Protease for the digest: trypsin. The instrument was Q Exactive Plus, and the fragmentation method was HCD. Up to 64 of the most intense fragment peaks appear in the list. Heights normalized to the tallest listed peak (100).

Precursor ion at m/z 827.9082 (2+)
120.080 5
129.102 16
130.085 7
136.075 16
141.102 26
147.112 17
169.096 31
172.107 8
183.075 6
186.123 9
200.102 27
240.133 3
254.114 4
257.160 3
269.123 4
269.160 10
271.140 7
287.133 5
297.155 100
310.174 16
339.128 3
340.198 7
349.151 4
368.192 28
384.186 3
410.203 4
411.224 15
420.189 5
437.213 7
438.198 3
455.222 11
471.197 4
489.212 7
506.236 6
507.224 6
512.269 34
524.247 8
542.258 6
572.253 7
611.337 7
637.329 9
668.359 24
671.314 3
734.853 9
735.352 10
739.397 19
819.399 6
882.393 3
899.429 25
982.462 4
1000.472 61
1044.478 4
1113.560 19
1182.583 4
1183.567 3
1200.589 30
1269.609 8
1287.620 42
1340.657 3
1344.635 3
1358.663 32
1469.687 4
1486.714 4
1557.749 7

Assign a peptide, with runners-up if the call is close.
PAQASSITC[Carbamidomethyl]AGVTTYK, confident

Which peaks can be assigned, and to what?
b3 = 297.155 | y9 = 1000.472 | y12 = 1287.620 | y4 = 512.269 | y13 = 1358.663 | b2 = 169.096 | y11 = 1200.589 | b4 = 368.192 | AQ internal = 200.102 | a2 = 141.102 | y8 = 899.429 | y6 = 668.359 | y10 = 1113.560 | y7 = 739.397 | y1 = 147.112 | y1-H2O = 129.102 | y2 = 310.174 | immonium Y = 136.075 | y3 = 411.224 | b5 = 455.222 | y14-NH3(2+) = 735.352 | a3 = 269.160 | y14-H2O(2+) = 734.853 | b7-H2O = 637.329 | AQ-CO internal = 172.107 | b6-H2O = 524.247 | y12-H2O = 1269.609 | b5-H2O = 437.213 | y1-NH3 = 130.085 | AQA internal = 271.140 | y15 = 1557.749 | a4 = 340.198 | y5 = 611.337 | p-NH3(2+) = 819.399 | b6 = 542.258 | QAS internal = 287.133 | y9-H2O = 982.462 | y14 = 1486.714 | QAS-H2O internal = 269.123 | y14-NH3 = 1469.687 | b11 = 1044.478 | y11-H2O = 1182.583 | y13-H2O = 1340.657 | y8-NH3 = 882.393 | y11-NH3 = 1183.567 | b5-NH3 = 438.198 | y13-NH3(2+) = 671.314

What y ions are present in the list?
y1, y2, y3, y4, y5, y6, y7, y8, y9, y10, y11, y12, y13, y14 and y15.

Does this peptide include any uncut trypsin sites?
The peptide contains none.

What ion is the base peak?
The ion at m/z 297.155 is b3, corresponding to the first 3 residues (PAQ), charge 1+.